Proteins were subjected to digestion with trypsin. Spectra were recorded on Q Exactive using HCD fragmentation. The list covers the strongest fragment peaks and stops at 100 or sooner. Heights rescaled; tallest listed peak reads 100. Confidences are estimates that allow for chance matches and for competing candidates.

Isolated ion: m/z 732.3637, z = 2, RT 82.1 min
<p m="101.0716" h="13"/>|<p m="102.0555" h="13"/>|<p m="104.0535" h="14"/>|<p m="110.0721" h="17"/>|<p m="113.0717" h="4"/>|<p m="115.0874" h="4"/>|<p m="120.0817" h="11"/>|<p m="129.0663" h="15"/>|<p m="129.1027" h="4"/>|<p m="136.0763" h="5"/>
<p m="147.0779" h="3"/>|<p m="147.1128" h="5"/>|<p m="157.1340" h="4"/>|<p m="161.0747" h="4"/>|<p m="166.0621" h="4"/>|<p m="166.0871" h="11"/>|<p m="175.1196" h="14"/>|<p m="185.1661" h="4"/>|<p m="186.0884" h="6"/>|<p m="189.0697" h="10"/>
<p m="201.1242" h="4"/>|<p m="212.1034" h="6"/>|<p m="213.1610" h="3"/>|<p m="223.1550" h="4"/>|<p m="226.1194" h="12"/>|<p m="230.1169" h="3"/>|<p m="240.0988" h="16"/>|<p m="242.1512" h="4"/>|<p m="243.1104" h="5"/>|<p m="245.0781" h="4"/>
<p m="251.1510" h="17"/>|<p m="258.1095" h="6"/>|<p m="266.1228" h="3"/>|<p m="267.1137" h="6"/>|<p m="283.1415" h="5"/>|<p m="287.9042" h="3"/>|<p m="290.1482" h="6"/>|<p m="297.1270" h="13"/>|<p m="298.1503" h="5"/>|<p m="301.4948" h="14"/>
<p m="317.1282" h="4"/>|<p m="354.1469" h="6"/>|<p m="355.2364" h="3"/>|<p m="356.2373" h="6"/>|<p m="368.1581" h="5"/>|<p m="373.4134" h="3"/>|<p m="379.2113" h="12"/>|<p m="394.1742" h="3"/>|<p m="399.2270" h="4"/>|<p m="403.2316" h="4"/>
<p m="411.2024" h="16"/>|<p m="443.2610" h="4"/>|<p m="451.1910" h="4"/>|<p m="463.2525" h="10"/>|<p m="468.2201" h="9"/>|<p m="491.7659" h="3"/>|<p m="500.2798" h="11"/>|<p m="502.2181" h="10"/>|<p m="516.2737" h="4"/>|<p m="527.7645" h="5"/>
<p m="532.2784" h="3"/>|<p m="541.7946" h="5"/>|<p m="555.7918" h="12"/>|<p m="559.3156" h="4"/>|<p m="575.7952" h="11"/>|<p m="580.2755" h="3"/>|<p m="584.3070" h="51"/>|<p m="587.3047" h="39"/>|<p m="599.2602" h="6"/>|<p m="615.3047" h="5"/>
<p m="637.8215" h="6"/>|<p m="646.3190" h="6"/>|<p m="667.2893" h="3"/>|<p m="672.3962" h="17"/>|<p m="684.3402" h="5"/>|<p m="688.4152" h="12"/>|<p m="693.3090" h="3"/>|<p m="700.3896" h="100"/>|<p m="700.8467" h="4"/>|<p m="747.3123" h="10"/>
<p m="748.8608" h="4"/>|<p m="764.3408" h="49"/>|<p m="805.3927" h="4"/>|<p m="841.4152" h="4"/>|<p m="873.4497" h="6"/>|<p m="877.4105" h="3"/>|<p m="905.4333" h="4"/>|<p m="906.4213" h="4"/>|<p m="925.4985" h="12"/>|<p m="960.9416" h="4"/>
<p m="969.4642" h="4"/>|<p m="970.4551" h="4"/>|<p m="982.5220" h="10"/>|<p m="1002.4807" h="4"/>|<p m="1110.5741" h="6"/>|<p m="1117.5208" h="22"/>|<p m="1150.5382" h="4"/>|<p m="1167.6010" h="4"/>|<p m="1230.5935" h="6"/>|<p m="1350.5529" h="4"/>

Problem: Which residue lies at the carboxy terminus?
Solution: Phenylalanine, F.

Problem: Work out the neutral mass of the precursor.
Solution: Applying (m/z − 1.00728) × 2 yields 1462.713 Da.

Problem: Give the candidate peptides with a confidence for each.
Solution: IHQHALPQGQGMF 99%

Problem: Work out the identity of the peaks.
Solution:
- 101.0716: imm. Q
- 104.0535: imm. M
- 110.0721: imm. H
- 120.0817: imm. F
- 161.0747: internal GM-28
- 166.0871: y1
- 186.0884: internal QG
- 189.0697: internal GM
- 223.1550: a2
- 226.1194: internal PQ
- 243.1104: internal GQG
- 251.1510: b2
- 266.1228: internal HQ
- 283.1415: internal PQG
- 297.1270: y2
- 317.1282: internal QGM
- 354.1469: y3
- 379.2113: b3
- 399.2270: b7^2
- 411.2024: internal PQGQ
- 463.2525: b8^2
- 468.2201: internal PQGQG
- 491.7659: b9^2
- 516.2737: b4
- 555.7918: b10^2
- 575.7952: b11-17^2
- 584.3070: b11^2
- 587.3047: b5
- 599.2602: internal PQGQGM
- 667.2893: y6
- 672.3962: a6
- 700.3896: b6
- 747.3123: y7-17
- 764.3408: y7
- 877.4105: y8
- 925.4985: b8
- 982.5220: b9
- 1110.5741: b10
- 1167.6010: b11

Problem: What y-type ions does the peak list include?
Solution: y1, y2, y3, y6, y7 and y8.